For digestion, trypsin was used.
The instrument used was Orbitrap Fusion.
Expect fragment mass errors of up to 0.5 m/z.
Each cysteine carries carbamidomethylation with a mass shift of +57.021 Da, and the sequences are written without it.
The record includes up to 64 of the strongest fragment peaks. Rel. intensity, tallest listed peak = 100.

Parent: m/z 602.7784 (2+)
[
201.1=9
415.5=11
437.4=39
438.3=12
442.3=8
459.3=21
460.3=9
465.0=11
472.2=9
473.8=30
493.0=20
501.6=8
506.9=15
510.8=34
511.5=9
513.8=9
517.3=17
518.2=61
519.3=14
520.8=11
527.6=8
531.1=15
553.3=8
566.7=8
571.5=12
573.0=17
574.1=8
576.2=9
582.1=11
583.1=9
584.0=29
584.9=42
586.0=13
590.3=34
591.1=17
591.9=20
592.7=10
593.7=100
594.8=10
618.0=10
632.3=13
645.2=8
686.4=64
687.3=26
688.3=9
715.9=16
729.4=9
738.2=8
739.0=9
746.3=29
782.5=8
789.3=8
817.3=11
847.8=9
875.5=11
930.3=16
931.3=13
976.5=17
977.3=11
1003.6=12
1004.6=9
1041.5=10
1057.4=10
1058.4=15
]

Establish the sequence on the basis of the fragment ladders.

Converting the precursor at m/z 602.7784 (2+) to neutral mass gives 1203.542 Da.

y fragments, read from the C-terminus, starting with one water and one proton (19.018):
y? 517.3: +498.3 = an unassigned stretch
y? 632.3: +115.0 = D
y? 746.3: +114.0 = N
y? 875.5: +129.2 = E
MH+ minus the last y ion: 329.0 = an unassigned stretch

b series from the N-terminal end, starting value H+ (1.007):
b? 459.3: +458.3 = an unassigned stretch
b? 573.0: +113.7 = N
b? 817.3: +244.3 = possibly D + E, or F + P, or L/I + M, or M(+15.99) + P (order not shown)
b? 930.3: +113.0 = L/I
b? 1058.4: +128.1 = K/Q
Subtract the last b ion from the whole peptide (MH+, less water): 128.1 = K/Q

b 817.3 plus y 517.3 differs from the neutral mass plus two protons by 129.0 = E

What the steps support is [gap 329.0]ENDEL(K/Q)(K/Q); they leave the rest open. L stands for leucine or isoleucine, which have the same mass.

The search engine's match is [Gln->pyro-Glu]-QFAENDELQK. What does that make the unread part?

329.0: [Gln->pyro-Glu]-QFA, 329.138 by calculation
The peptide's calculated mass is 1203.541 Da.

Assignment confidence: near certain, 99%
Peak assignments: 459.3 [b4], 473.8 [y8^2], 517.3 [y4], 573.0 [b5], 574.1 [b5 M+1], 593.7 [prec-H2O^2], 632.3 [y5], 746.3 [y6], 789.3 [a7], 817.3 [b7], 875.5 [y7], 930.3 [b8], 1058.4 [b9]